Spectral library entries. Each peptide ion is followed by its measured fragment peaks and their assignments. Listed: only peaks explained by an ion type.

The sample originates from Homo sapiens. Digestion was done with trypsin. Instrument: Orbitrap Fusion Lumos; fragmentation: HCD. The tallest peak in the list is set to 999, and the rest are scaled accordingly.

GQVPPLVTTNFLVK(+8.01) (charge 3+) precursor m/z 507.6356
120.080 382 imm(F)
137.116 68 y1-18
155.127 86 y1
169.060 292 b2-17
183.149 91 int. PL-28
186.087 807 b2
201.123 563 int. VT
211.143 127 int. PL
216.098 88 int. TN
254.196 118 y2
285.157 169 b3
308.196 314 int. PPL
367.280 101 y3
407.264 172 int. VPPL
464.214 123 int. TTNF
479.262 182 b5
514.349 134 y4
564.351 253 a6
575.320 154 b6-17
592.347 697 b6
609.867 245 y11-18^2
618.878 460 y11^2
628.393 147 y5
691.416 112 b7
729.435 299 y6
830.489 999 y7
929.553 290 y8
1139.696 153 y10
1140.706 161 y10 M+1
Certainty: 99%

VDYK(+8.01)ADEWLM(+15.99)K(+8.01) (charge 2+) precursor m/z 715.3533
136.075 671 imm(Y)
137.116 999 y1-18
155.127 223 y1
159.092 109 imm(W)
187.108 105 a2
215.102 195 b2
238.164 183 y2-64
284.158 171 b5-18^2
302.163 479 y2
351.248 88 y3-64
378.168 77 b3
415.247 151 y3
486.243 87 int. DYK(+8.01)A
494.778 107 y8-64^2
502.197 93 int. ADEW
526.776 274 y8^2
537.327 86 y4-64
567.303 79 b5-18
576.308 397 y9-64^2
585.312 134 b5
601.325 163 y4
608.307 555 y9^2
633.823 155 y10-64^2
638.303 88 b10^2
665.822 231 y10^2
683.355 668 parent-64^2
700.343 110 b6
706.346 85 parent-18^2
730.365 171 y5
781.398 226 y6-64
829.387 126 b7
845.398 290 y6
852.436 775 y7-64
898.419 83 y7-18
916.434 927 y7
997.467 77 b8-18
1015.465 264 b8
1052.542 260 y8
1128.544 195 b9
1151.608 114 y9-64
1211.586 58 b10-64
1215.604 127 y9
Certainty: 99%

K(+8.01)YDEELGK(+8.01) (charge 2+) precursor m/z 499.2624
136.076 285 imm(Y)
137.117 999 y1-18
155.127 444 y1
194.139 76 y2-18
212.149 351 y2
325.234 237 y3
374.121 131 int. DEE
408.140 56 int. YDE
490.254 578 parent-18^2
537.186 87 int. YDEE
583.321 158 y5
673.301 78 b5
698.349 438 y6
786.383 90 b6
843.402 102 b7
861.412 917 y7
Certainty: 99%

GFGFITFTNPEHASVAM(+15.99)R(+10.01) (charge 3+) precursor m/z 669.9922
110.071 90 imm(H)
120.080 999 imm(F)
177.102 722 a2
185.127 163 y1
205.097 312 b2
262.119 300 b3
332.161 83 y2
364.163 80 int. PEH
381.193 325 a4
399.202 84 y7^2
409.188 165 b4
480.254 161 y9-64^2
512.253 235 y9^2
569.271 111 y10^2
589.306 83 y5
596.338 97 y6-64
619.796 184 y11^2
660.348 282 y6
693.332 228 y12^2
711.857 277 y13-64^2
733.397 92 y7-64
735.345 136 y13-17^2
743.856 598 y13^2
791.883 79 y14-17^2
797.399 147 y7
800.393 302 y14^2
870.443 82 y16-64^2
873.919 97 y15^2
902.446 118 y16^2
959.497 372 y9-64
1023.495 409 y9
1073.543 130 y10-64
1137.528 78 y10
1174.581 97 y11-64
1238.584 101 y11
Certainty: 99%